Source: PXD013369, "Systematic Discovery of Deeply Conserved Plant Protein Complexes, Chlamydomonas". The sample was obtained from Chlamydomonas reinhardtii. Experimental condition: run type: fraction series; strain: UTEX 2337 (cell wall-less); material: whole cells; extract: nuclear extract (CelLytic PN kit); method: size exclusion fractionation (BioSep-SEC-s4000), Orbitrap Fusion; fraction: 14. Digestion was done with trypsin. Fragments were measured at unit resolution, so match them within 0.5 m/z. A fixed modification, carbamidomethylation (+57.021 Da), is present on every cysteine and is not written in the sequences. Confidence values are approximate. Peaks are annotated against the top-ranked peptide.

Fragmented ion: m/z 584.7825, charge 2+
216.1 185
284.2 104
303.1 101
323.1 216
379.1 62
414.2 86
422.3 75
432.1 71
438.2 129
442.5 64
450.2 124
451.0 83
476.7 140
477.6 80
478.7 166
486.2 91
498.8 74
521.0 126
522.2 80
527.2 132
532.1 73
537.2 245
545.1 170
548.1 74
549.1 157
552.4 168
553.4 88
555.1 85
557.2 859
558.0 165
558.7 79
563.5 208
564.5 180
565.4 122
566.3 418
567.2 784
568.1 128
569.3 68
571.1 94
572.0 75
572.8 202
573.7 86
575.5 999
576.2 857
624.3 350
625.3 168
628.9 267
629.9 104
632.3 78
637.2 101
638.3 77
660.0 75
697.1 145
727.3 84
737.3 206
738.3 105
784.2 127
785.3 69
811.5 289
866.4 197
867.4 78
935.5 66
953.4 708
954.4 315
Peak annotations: 450.2: y_3 +FQR, 537.2: y_4 +S, 624.3: y_5 +S, 737.3: y_6 +L, 953.4: y_8 +SE, 216.1: b_2 +SQ, 432.1: b_4 +SE, 545.1: b_5 +L, 632.3: b_6 +S, 935.5: y_8-H2O, 527.2: b_5-H2O, 303.1: b_3 or y_2, 866.4: y_7 or b_8, 575.5: parent-H2O++, 625.3: y_5 isotope, 738.3: y_6 isotope, 954.4: y_8 isotope
First choice: SQSELSSFQR
Match probability: 99%
Could also be: none close
Modifications: none
Elemental formula: C48H77N15O19
Precursor error: -1.3 ppm
Backbone bonds with an ion: 5 of 9
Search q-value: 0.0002
Precursor neutral mass: 1167.550 Da